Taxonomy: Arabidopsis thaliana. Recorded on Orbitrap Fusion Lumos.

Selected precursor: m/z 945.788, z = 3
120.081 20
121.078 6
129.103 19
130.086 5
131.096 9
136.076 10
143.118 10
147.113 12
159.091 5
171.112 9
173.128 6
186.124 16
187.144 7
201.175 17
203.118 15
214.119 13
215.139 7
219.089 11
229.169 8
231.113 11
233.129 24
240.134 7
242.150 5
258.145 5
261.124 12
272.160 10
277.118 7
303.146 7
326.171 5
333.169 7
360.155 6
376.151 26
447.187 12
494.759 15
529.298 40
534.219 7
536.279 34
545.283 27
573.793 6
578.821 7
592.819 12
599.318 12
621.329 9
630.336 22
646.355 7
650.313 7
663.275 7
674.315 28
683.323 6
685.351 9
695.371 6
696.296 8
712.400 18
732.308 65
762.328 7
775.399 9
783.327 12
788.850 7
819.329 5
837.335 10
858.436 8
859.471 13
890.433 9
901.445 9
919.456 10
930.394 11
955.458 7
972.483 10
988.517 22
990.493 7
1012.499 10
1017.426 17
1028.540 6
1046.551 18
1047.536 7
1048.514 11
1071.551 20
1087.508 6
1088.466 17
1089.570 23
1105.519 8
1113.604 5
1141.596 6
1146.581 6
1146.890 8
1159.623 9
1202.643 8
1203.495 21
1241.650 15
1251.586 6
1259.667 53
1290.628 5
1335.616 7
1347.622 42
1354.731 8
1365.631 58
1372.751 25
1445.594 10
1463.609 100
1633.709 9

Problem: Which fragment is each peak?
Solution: 120.08 = Imm-F, 129.10 = y(1)-H2O, 130.09 = y(1)-NH3, 136.08 = Imm-Y, 143.12 = int IG-CO, 147.11 = y(1), 171.11 = int IG, 186.12 = a(2), 187.14 = int TI-CO, 214.12 = b(2), 215.14 = int TI, 233.13 = int PY-CO, 261.12 = int PY, 272.16 = int TIG, 277.12 = int FE, 376.15 = int PYD, 447.19 = int PYDA, 494.76 = b(8)++, 529.30 = y(5), 534.22 = int PYDAS, 536.28 = b(9)-H2O++, 545.28 = b(9)++, 592.82 = b(10)-H2O++, 599.32 = b(5), 621.33 = b(11)-H2O++, 630.34 = b(11)++, 683.32 = y(13)-H3PO4++, 685.35 = y(7)-H3PO4, 695.37 = b(6)-NH3, 696.30 = y(6), 712.40 = b(6), 732.31 = y(13)++, 783.33 = y(7), 788.85 = y(14)++, 859.47 = b(7), 919.46 = y(9)-H3PO4, 930.39 = y(8), 988.52 = b(8), 990.49 = y(10)-H3PO4, 1017.43 = y(9), 1071.55 = b(9)-H2O, 1088.47 = y(10), 1105.52 = y(11)-H3PO4, 1202.64 = b(10), 1203.50 = y(11), 1241.65 = b(11)-H2O, 1259.67 = b(11), 1354.73 = b(12)-H2O, 1365.63 = y(13)-H3PO4, 1372.75 = b(12), 1445.59 = y(13)-H2O, 1463.61 = y(13), 1633.71 = y(15)

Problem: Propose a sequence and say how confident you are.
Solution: NVKQELFETIGIPYDASFSS(ph)PDAVK (prob. 95%)

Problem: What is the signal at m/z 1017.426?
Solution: The peak at m/z 1017.426 is assigned to y(9), which represents the last 9 residues (SFSSPDAVK), charge 1+.

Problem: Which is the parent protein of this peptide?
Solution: Nuclear pore complex protein NUP214 (NUP214, F4I1T7), residues 932 to 956.

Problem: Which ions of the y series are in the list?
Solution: y1, y5, y6, y7, y8, y9, y10, y11, y13, y14 and y15.